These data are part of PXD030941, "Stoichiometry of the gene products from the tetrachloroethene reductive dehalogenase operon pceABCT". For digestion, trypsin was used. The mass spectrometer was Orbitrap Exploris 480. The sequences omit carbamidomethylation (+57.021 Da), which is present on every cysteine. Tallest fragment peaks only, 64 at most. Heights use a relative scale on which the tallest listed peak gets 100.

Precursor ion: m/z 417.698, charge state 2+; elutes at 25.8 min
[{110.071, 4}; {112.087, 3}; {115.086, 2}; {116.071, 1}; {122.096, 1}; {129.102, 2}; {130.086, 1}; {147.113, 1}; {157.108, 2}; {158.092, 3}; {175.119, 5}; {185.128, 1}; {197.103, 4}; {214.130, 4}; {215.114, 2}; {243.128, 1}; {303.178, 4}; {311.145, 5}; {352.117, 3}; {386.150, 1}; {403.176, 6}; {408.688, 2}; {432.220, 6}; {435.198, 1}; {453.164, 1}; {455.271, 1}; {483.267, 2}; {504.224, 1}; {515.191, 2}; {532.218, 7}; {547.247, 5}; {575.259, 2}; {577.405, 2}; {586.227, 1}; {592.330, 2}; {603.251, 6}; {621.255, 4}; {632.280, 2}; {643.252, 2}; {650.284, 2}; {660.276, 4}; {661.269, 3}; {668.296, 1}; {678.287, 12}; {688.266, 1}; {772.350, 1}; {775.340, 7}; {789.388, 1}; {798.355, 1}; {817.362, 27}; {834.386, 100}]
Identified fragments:
175.119	y(1)
303.178	y(3)
432.220	y(4)
547.247	y(5)
678.287	y(6)
403.176	b(3)
532.218	b(4)
603.251	b(5)
660.276	b(6)
157.108	y(1)-H2O
158.092	y(1)-NH3
214.130	y(2)-H2O
215.114	y(2)-NH3
386.150	b(3)-NH3
515.191	b(4)-NH3
586.227	b(5)-NH3
643.252	b(6)-NH3
504.224	a(4)
575.259	a(5)
632.280	a(6)
408.688	prec-H2O 2+
834.386	prec
112.087	imm R-NH3
Putative IDs:
1. RMDEAGR - 0.99
PTMs: none
Cleavages seen: 6 of 6
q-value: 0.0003